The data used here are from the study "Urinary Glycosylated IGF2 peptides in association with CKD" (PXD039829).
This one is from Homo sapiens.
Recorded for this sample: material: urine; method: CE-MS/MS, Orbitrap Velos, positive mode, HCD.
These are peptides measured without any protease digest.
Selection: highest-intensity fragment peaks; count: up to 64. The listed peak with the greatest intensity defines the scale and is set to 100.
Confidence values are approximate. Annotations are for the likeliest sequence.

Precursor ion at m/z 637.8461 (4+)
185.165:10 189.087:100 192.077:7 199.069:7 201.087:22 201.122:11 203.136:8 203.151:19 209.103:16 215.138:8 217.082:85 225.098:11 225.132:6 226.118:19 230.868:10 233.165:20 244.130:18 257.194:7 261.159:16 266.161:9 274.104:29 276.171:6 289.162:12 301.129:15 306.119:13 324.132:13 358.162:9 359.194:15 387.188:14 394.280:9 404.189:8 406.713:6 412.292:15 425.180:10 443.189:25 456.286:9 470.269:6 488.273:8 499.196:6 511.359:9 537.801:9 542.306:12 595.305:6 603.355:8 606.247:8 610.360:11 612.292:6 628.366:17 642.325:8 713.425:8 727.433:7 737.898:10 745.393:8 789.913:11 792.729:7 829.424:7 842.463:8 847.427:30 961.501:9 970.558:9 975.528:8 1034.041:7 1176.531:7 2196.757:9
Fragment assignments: a2 189.087; b2-H2O 199.069; y2-H2O 201.087; b2 217.082; int HS 225.098; int FL-CO 233.165; int DK 244.130; int FL 261.159; b3 274.104; int KF 276.171; int YH 301.129; int LED 358.162; a4 359.194; b4 387.188; int GLKL 412.292; y4-H2O 425.180; y4 443.189; y9++ 537.801; int KLYH 542.306; y5 606.247; b6-H2O 610.360; b6 628.366; b7 727.433; b13++ 737.898; y13++ 789.913; y7-H2O 829.424; b8 842.463; y7 847.427; b9 970.558; y8 975.528
Interpretation: SEGLKLVDKFLEDVKKLYHSEA 0.99
Chemical formula: C116H186N28O36
Explained intensity: 64%
Cleavages seen: 12 of 21
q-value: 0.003
Order not shown by the fragments: S1-E2, K5-L6, F10-D13, K16-L17, H19-A22